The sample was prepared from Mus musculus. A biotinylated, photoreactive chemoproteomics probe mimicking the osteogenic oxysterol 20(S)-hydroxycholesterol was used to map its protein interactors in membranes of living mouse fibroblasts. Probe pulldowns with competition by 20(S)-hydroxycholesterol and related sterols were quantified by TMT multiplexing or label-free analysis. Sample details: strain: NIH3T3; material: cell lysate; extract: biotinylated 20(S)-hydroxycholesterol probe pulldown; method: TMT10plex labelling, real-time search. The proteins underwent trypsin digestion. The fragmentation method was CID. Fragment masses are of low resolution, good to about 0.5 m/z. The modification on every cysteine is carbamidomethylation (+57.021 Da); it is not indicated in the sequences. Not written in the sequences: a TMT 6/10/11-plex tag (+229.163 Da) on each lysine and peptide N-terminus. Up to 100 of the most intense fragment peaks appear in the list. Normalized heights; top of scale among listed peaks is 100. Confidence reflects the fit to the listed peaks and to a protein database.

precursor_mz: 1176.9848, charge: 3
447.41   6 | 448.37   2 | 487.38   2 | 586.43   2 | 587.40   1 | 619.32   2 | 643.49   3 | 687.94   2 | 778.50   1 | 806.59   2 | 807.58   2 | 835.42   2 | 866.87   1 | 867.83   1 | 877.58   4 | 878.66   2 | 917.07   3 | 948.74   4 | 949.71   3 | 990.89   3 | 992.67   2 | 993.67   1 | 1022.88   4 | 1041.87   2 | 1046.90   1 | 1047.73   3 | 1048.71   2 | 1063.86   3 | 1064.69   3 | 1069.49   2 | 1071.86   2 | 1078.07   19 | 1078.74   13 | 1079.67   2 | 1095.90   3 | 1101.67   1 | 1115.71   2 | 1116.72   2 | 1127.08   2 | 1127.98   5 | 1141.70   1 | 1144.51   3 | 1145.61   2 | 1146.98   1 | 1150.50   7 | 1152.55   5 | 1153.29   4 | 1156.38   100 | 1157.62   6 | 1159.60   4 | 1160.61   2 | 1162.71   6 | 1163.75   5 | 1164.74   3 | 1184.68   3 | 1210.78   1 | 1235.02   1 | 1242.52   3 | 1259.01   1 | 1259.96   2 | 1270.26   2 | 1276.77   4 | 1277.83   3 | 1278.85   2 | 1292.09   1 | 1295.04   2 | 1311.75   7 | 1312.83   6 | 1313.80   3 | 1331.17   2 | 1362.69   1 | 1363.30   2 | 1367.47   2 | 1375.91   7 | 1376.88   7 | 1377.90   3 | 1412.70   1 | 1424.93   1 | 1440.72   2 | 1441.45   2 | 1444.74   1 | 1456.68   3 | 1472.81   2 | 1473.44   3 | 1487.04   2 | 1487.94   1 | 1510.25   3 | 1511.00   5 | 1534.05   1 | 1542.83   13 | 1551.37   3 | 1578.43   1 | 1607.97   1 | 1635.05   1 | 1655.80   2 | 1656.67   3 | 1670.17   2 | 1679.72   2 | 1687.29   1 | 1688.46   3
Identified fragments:
447.41,y2 +AK
992.67,y7
1375.91,y11
1078.74,y15^2
586.43,b4
643.49,b5 +G
806.59,b6 +Y
877.58,b7 +A
1047.73,b9 +AV
1162.71,b10 +D
1276.77,b11 +N
1487.04,b13 +PI
1078.07,b16^2 +FYK
448.37,y2 iso1
807.58,b6 iso1
878.66,b7 iso1
993.67,y7 iso1
1163.75,b10 iso1
1277.83,b11 iso1
1376.88,y11 iso1
1487.94,b13 iso1
Proposed sequence: SLGVGYAAVDNPIFYKPNTAM(ox)LLGDAK (almost certain, 99%)
Modified residues: oxidation on M21
Precursor mass error: +0.5 ppm
Protein: NAD(P) transhydrogenase, mitochondrial (Nnt, Q61941)
Protein's organism: Mus musculus
Neutral mass: 3527.933 Da
Residues whose order the peaks leave open: S1-V4, A8-V9, F14-K16, P17-A20, M21-D25, A26-K27